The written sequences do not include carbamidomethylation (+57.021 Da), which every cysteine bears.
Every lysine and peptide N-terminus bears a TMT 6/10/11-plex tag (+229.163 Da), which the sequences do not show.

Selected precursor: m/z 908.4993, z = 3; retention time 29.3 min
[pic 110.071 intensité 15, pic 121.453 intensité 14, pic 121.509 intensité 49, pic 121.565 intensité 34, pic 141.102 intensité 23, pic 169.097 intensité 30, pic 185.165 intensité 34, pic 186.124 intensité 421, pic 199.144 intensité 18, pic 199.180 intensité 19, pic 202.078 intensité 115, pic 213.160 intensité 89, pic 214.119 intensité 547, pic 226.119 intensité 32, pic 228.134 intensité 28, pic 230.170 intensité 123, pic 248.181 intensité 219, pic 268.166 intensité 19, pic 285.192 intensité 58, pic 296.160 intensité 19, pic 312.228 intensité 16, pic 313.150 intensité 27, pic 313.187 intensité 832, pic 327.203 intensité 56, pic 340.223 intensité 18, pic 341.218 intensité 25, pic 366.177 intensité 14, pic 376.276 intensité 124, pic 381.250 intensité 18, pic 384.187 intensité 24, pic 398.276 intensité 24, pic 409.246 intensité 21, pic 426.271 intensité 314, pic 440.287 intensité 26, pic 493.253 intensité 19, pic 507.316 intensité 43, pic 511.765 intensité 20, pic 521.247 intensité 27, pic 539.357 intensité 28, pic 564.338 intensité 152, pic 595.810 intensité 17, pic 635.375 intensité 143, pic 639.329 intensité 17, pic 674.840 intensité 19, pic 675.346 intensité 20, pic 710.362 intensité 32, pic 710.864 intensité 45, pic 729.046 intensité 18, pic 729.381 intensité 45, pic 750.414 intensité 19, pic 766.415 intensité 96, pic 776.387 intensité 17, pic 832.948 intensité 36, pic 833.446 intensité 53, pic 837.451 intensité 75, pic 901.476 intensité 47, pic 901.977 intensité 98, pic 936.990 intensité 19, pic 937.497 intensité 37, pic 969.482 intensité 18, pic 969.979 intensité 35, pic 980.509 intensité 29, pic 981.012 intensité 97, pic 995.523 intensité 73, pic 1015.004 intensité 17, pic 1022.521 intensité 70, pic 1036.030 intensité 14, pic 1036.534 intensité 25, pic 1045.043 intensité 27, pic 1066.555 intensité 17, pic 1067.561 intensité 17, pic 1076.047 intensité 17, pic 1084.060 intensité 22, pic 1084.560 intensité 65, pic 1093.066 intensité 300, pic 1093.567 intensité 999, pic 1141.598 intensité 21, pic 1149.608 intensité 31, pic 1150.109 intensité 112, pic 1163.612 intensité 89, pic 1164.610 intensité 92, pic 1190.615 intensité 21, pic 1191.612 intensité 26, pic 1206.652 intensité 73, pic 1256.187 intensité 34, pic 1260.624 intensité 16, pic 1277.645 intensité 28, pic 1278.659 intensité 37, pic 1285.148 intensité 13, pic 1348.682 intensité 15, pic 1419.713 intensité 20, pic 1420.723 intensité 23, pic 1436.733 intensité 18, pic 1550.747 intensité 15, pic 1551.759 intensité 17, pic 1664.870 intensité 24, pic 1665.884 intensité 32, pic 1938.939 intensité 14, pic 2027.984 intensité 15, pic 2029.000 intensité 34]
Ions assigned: {"H immonium": 110.071, "intact tag": 230.170, "y1+": 376.276, "y2+": 507.316, "y3+": 564.338, "y4+": 635.375, "y11++": 639.329, "y5+": 766.415, "y6+": 837.451, "y18-H2O++": 969.482, "y18-NH3++": 969.979, "y8+": 995.523, "b19-NH3++": 1036.534, "y9+": 1066.555, "y9+ isotope": 1067.561, "y10+": 1163.612, "y10+ isotope": 1164.610, "y11-NH3+": 1260.624, "y11+": 1277.645, "y11+ isotope": 1278.659, "y18-NH3+": 1938.939}
Assignment: NVVLIPQSAHGTNPASAAMAGMK, probable, 90%
Elemental formula: C112[13C]8H201N31[15N]2O34S2; Monoisotopic mass: 2722.4664 Da; Precursor mass error: +3.5 ppm; Cleavages seen: 10 of 22; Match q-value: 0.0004; Precursor neutral mass: 2722.476 Da; Order not fixed by the main ion series: N1-T12, S16-A17

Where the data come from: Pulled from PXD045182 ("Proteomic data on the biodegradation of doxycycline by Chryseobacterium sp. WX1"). Source species: Chryseobacterium sp. P567. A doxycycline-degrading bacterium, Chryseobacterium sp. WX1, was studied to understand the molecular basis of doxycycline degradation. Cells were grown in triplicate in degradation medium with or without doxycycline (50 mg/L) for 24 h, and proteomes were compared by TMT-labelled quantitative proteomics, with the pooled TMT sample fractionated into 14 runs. Experimental condition: strain: WX1; material: cells; time: 24 h; medium: doxycycline degradation medium. The peptides result from digestion with trypsin. The spectra come from Orbitrap Exploris 480, and fragmentation was by HCD.